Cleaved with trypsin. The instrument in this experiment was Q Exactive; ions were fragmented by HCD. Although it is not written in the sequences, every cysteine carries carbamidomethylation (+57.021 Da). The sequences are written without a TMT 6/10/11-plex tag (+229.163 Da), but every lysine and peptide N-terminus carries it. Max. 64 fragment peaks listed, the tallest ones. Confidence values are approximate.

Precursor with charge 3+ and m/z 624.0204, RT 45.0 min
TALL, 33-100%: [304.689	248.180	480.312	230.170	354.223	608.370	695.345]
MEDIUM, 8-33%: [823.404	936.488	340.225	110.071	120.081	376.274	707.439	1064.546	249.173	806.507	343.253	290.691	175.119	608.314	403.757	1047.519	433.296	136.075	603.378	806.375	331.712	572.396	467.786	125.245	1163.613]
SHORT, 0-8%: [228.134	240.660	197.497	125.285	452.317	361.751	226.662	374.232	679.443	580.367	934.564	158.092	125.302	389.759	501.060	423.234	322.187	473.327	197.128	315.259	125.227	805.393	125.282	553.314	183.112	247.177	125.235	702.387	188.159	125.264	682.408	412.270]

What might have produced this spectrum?
LHQVVQLQSGQTFR [0.99]

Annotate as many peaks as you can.
110.07: Imm-H; 120.08: Imm-F; 158.09: y(1)-NH3; 175.12: y(1); 228.13: internal QV; 230.17: tag ion; 240.66: b(2)(2+); 304.69: b(3)(2+); 315.26: a(1); 322.19: y(2); 343.25: b(1); 354.22: b(4)(2+); 403.76: b(5)(2+); 423.23: y(3); 452.32: a(2); 467.79: b(6)(2+); 480.31: b(2); 608.31: y(5); 608.37: b(3); 679.44: a(4); 695.35: y(6); 707.44: b(4); 805.39: y(7)-H2O; 806.38: y(7)-NH3; 806.51: b(5); 823.40: y(7); 934.56: b(6); 936.49: y(8); 1047.52: y(9)-NH3; 1064.55: y(9); 1163.61: y(10)

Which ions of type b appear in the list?
b1, b2, b3, b4, b5 and b6.

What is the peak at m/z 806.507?
The m/z 806.507 peak is b(5), meaning the first 5 residues (LHQVV), charge 1+.

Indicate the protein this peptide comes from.
Extended synaptotagmin-1 (A0A8C5A048), residues 1627 to 1640.